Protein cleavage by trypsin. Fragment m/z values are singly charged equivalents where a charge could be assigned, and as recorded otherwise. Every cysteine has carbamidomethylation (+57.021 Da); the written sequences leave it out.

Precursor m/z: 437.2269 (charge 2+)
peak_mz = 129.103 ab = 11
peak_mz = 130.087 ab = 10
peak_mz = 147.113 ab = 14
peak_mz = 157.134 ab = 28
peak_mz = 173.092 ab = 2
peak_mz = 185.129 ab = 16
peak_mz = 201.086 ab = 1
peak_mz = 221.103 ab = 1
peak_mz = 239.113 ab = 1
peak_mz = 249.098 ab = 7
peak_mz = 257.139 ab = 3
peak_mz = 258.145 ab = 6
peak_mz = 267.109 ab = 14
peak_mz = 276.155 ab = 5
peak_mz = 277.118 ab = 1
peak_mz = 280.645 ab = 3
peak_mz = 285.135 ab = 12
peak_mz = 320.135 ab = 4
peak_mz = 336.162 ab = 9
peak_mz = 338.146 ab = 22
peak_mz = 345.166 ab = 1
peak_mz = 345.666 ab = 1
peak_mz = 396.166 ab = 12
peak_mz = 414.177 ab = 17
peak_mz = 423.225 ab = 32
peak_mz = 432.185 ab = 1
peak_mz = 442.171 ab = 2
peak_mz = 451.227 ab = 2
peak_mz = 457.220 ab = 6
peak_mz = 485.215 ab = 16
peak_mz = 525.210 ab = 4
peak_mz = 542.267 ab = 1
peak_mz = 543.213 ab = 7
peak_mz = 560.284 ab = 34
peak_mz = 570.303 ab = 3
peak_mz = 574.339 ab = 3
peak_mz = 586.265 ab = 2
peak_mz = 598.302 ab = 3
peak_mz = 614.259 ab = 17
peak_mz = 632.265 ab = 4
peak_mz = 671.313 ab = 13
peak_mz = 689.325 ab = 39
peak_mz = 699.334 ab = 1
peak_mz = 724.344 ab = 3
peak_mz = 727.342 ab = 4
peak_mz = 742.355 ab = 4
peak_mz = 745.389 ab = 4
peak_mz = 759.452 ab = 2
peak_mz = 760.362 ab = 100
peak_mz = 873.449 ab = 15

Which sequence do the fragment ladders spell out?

The precursor ion (m/z 437.2269, charge 2+) has a neutral mass of 872.439 Da.

y ions read from the C-terminal end; the starting point is water plus a proton (19.018):
y1 147.113: +128.095 = K
y2 276.155: +129.042 = E
y3 423.225: +147.070 = F
y4 560.284: +137.059 = H
y5 689.325: +129.041 = E
y6 760.362: +71.037 = A
From: last y ion; to: whole peptide (MH+); difference: 113.08 = L/I

Stepping through the b ions from the N-terminus, beginning from a proton (1.007):
b2 185.129: +184.122 = a gap that may be A + L/I (this step gives no order)
b4 451.227: +266.098 = a gap that may be E + H (this step gives no order)
b5 598.302: +147.075 = F
b6 727.342: +129.040 = E
From the last b ion to the whole peptide (MH+, less water): 128.09 = K

The match is the peptide LAEHFEK. Its calculated mass is 872.439 Da. The masses do not tell L from I, so that choice is not read from the ladders.

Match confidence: almost certain
Peak identities: 129.103 [y1-H2O] | 130.087 [y1-NH3] | 147.113 [y1] | 157.134 [a2] | 173.092 [internal AE-CO] | 185.129 [b2] | 201.086 [internal AE] | 239.113 [internal EH-CO] | 249.098 [internal EH-H2O] | 257.139 [internal HF-CO] | 258.145 [y2-H2O] | 267.109 [internal EH] | 276.155 [y2] | 277.118 [internal FE] | 280.645 [y4 2+] | 285.135 [internal HF] | 320.135 [internal AEH-H2O] | 336.162 [y5-H2O 2+] | 338.146 [internal AEH] | 345.166 [y5 2+] | 396.166 [internal EHF-H2O] | 414.177 [internal EHF] | 423.225 [y3] | 451.227 [b4] | 485.215 [internal AEHF] | 542.267 [y4-H2O] | 560.284 [y4] | 570.303 [a5] | 598.302 [b5] | 671.313 [y5-H2O] | 689.325 [y5] | 727.342 [b6] | 742.355 [y6-H2O] | 760.362 [y6] | 873.449 [parent]